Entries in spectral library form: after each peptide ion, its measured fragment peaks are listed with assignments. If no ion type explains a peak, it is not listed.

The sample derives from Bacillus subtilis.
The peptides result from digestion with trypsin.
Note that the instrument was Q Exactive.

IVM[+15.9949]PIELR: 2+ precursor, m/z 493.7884
BEGIN PEAKS
m/z 102.055 intensidad 23 Imm-E
m/z 175.118 intensidad 164 y1+
m/z 183.151 intensidad 17 internal PI-CO
m/z 185.163 intensidad 527 a2+
m/z 211.145 intensidad 18 internal PI
m/z 213.158 intensidad 378 b2+
m/z 247.110 intensidad 98 internal VM[+15.9949]
m/z 271.175 intensidad 13 y2-NH3+
m/z 288.203 intensidad 171 y2+
m/z 296.195 intensidad 27 b3-CH4SO+
m/z 314.195 intensidad 57 y5++
m/z 340.184 intensidad 13 internal PIE
m/z 355.712 intensidad 197 y6-CH4SO++
m/z 360.195 intensidad 117 b3+
m/z 378.706 intensidad 26 y6-H2O++
m/z 379.203 intensidad 16 y6-NH3++
m/z 387.714 intensidad 149 y6++
m/z 417.246 intensidad 54 y3+
m/z 530.330 intensidad 47 y4+
m/z 610.356 intensidad 23 y5-NH3+
m/z 627.382 intensidad 1000 y5+
m/z 809.489 intensidad 17 y7-CH4SO+
END PEAKS
Confidence: secure

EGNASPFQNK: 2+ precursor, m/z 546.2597
BEGIN PEAKS
m/z 101.071 intensidad 72 Imm-Q
m/z 102.055 intensidad 151 a1+
m/z 120.081 intensidad 82 Imm-F
m/z 129.102 intensidad 314 y1-H2O+
m/z 130.086 intensidad 66 y1-NH3+
m/z 147.113 intensidad 138 y1+
m/z 158.093 intensidad 63 internal NA-CO
m/z 159.076 intensidad 62 a2+
m/z 169.060 intensidad 201 b2-H2O+
m/z 172.070 intensidad 66 internal GN
m/z 186.087 intensidad 65 internal NA
m/z 187.072 intensidad 91 b2+
m/z 217.134 intensidad 49 internal PF-CO
m/z 243.109 intensidad 25 internal QN
m/z 244.127 intensidad 66 y2-NH3+
m/z 245.128 intensidad 81 internal PF
m/z 261.157 intensidad 279 y2+
m/z 273.122 intensidad 19 a3+
m/z 283.103 intensidad 806 b3-H2O+
m/z 301.116 intensidad 160 b3+
m/z 317.170 intensidad 69 y5++
m/z 354.140 intensidad 216 b4-H2O+
m/z 371.201 intensidad 85 y3-H2O+
m/z 372.188 intensidad 128 y3-NH3+
m/z 373.184 intensidad 150 internal PFQ
m/z 389.211 intensidad 135 y3+
m/z 441.175 intensidad 117 b5-H2O+
m/z 442.151 intensidad 23 b5-NH3+
m/z 487.228 intensidad 54 internal PFQN
m/z 536.280 intensidad 159 y4+
m/z 616.312 intensidad 117 y5-NH3+
m/z 633.331 intensidad 1000 y5+
m/z 702.365 intensidad 49 y6-H2O+
m/z 703.337 intensidad 57 y6-NH3+
m/z 720.362 intensidad 445 y6+
m/z 774.368 intensidad 26 y7-NH3+
m/z 791.408 intensidad 257 y7+
m/z 905.454 intensidad 48 y8+
m/z 962.467 intensidad 25 y9+
END PEAKS
Confidence: secure

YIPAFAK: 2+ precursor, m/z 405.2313
BEGIN PEAKS
m/z 120.081 intensidad 592 Imm-F
m/z 129.102 intensidad 186 y1-H2O+
m/z 130.086 intensidad 66 y1-NH3+
m/z 136.075 intensidad 1000 Imm-Y
m/z 141.102 intensidad 79 internal PA-CO
m/z 147.113 intensidad 138 y1+
m/z 169.097 intensidad 202 internal PA
m/z 218.148 intensidad 87 y2+
m/z 249.159 intensidad 894 a2+
m/z 267.157 intensidad 229 y5++
m/z 277.156 intensidad 50 b2+
m/z 316.164 intensidad 249 internal PAF
m/z 365.215 intensidad 152 y3+
m/z 387.202 intensidad 169 internal PAFA
m/z 436.256 intensidad 128 y4+
m/z 533.309 intensidad 744 y5+
END PEAKS
Confidence: secure

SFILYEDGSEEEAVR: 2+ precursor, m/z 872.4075
BEGIN PEAKS
m/z 120.081 intensidad 89 Imm-F
m/z 136.075 intensidad 182 Imm-Y
m/z 175.118 intensidad 167 y1+
m/z 199.182 intensidad 80 internal IL-CO
m/z 207.112 intensidad 333 a2+
m/z 227.175 intensidad 119 internal IL
m/z 235.107 intensidad 960 b2+
m/z 249.159 intensidad 106 internal LY-CO
m/z 265.120 intensidad 25 internal YE-CO
m/z 277.156 intensidad 102 internal LY
m/z 293.110 intensidad 26 internal YE
m/z 345.221 intensidad 91 y3+
m/z 348.191 intensidad 1000 b3+
m/z 433.282 intensidad 38 a4+
m/z 443.263 intensidad 26 b4-H2O+
m/z 461.278 intensidad 224 b4+
m/z 474.261 intensidad 41 y4+
m/z 603.309 intensidad 96 y5+
m/z 642.280 intensidad 27 y11++
m/z 732.354 intensidad 76 y6+
m/z 819.388 intensidad 110 y7+
m/z 876.403 intensidad 465 y8+
m/z 991.430 intensidad 517 y9+
m/z 1120.480 intensidad 710 y10+
m/z 1265.537 intensidad 25 y11-H2O+
m/z 1283.547 intensidad 927 y11+
m/z 1396.641 intensidad 445 y12+
m/z 1509.699 intensidad 70 y13+
END PEAKS
Confidence: secure